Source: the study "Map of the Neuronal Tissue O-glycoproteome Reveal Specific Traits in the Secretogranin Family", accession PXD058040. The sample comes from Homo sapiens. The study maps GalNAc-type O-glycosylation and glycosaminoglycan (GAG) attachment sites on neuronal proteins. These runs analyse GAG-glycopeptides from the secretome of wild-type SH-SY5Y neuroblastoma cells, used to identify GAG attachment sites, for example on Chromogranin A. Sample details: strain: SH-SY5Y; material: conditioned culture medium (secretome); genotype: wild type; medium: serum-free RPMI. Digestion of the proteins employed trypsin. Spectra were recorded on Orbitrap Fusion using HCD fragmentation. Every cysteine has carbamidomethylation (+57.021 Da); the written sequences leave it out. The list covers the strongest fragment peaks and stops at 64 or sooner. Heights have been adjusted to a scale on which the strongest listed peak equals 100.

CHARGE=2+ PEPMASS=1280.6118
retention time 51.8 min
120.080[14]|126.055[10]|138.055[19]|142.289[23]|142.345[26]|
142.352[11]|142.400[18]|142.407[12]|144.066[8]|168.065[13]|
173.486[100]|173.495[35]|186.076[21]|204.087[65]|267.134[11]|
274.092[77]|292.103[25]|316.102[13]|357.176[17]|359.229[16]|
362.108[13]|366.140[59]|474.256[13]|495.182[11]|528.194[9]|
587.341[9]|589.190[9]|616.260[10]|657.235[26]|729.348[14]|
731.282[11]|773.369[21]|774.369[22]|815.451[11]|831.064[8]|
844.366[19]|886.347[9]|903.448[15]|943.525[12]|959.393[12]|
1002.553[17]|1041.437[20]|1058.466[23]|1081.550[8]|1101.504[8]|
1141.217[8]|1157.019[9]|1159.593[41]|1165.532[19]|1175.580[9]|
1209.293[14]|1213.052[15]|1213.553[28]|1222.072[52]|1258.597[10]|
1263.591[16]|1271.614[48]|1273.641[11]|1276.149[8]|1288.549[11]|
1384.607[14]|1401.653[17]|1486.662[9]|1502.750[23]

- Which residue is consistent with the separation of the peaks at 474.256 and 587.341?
  Taking the difference yields 113.085, in agreement with leucine or isoleucine (L/I), residue mass 113.084.

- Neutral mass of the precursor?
  Neutral mass = 2 × (m/z − 1.00728) = 2559.209 Da.

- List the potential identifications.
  {"QEDKDDLDVTELTNEDLLDQLV": 0.99}

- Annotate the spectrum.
  357.18 (int LDQ) | 359.23 (y3) | 474.26 (y4) | 587.34 (y5) | 616.26 (b5) | 731.28 (b6) | 815.45 (y7) | 844.37 (b7) | 959.39 (b8) | 1041.44 (b9-NH3) | 1058.47 (b9) | 1101.50 (b19²⁺) | 1157.02 (b20-NH3²⁺) | 1159.59 (y10) | 1165.53 (b20²⁺) | 1213.05 (b21-H2O²⁺) | 1213.55 (b21-NH3²⁺) | 1222.07 (b21²⁺) | 1271.61 (precursor-H2O²⁺) | 1288.55 (b11) | 1384.61 (b12-NH3) | 1401.65 (b12) | 1502.75 (y13)

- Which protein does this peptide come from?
  Lamina-associated polypeptide 2, isoform alpha (TMPO, P42166), residues 104 to 125.

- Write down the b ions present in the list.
  b5, b6, b7, b8, b9, b11, b12, b19, b20 and b21.